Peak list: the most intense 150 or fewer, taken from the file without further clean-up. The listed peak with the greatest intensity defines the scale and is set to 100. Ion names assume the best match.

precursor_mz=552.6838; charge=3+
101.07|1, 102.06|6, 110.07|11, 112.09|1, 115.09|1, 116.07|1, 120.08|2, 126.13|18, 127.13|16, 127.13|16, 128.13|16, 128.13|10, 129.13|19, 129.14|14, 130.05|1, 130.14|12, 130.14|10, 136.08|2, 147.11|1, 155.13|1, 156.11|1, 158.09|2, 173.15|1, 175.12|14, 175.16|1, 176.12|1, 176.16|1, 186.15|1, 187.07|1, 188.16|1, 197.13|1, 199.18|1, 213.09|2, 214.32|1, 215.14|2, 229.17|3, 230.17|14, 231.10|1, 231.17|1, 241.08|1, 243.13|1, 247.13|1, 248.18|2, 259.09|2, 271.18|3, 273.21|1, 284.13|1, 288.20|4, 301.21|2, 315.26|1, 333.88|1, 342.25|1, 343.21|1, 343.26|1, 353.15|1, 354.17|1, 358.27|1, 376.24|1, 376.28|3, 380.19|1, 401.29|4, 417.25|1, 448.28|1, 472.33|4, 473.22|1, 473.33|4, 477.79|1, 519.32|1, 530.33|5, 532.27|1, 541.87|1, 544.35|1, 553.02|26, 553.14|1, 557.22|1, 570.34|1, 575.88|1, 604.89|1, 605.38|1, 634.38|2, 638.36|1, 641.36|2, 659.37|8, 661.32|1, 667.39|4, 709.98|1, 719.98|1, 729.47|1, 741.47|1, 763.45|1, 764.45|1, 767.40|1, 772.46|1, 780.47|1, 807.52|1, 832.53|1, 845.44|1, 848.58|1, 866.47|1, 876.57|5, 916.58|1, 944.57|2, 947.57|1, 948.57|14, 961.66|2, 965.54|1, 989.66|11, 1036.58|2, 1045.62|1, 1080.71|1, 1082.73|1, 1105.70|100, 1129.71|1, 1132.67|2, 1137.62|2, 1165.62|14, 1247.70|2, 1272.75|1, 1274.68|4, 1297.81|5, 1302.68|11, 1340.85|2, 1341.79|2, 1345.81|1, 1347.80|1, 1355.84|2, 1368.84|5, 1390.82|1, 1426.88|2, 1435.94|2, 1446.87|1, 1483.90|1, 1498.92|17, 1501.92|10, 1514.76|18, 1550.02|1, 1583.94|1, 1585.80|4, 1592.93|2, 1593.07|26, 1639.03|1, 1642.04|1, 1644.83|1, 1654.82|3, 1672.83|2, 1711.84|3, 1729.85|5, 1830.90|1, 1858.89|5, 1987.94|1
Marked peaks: 129.13 [reporter], 126.13 [reporter], 128.13 [reporter], 127.13 [reporter], 127.13 [reporter], 175.12 [y1], 230.17 [cleaved tag], 129.14 [reporter], 130.14 [reporter], 989.66 [b5], 130.14 [reporter], 128.13 [reporter], 1297.81 [b8], 876.57 [b4], 1368.84 [b9], 667.39 [y6], 288.20 [y2], 271.18 [y2-NH3], 1355.84 [y10], 961.66 [a5], 120.08 [immonium F], 158.09 [y1-NH3], 1340.85 [a9], 301.21 [b1], 780.47 [y7], 448.28 [b2], 112.09 [immonium R-NH3], 763.45 [y7-NH3], 570.34 [y5], 848.58 [a4], 273.21 [a1], 519.32 [b3], 231.17 [cleaved tag M+1], 741.47 [b10 2+], 176.12 [y1 M+1], 604.89 [y9 2+]
Suggested sequence: [TMT6plex]-AFAK[TMT6plex]LPPNALR, highly likely, 90%
Elemental formula: C72[13C]8H132N18[15N]2O17 | Monoisotopic mass: 1655.0288 Da | Backbone bonds with an ion: 9 of 10 | Precursor neutral mass: 1655.030 Da | Residues whose order the peaks leave open: P7-N8

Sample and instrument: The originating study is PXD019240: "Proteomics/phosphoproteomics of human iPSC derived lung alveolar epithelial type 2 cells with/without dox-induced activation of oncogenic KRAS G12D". Species: Homo sapiens. Sample conditions: strain: iPSC line with NKX2-1 GFP and SFTPC tdTomato reporters; material: iPSC-derived alveolar epithelial type 2 cells; genotype: doxycycline-inducible KRAS G12D in AAVS1; extract: whole proteome; tmt mix: doxycycline vs vehicle. Proteolysis: trypsin. MS/MS acquired on Q Exactive HF-X. Multiply charged fragments may be listed at their singly charged m/z, since the data were charge-deconvoluted.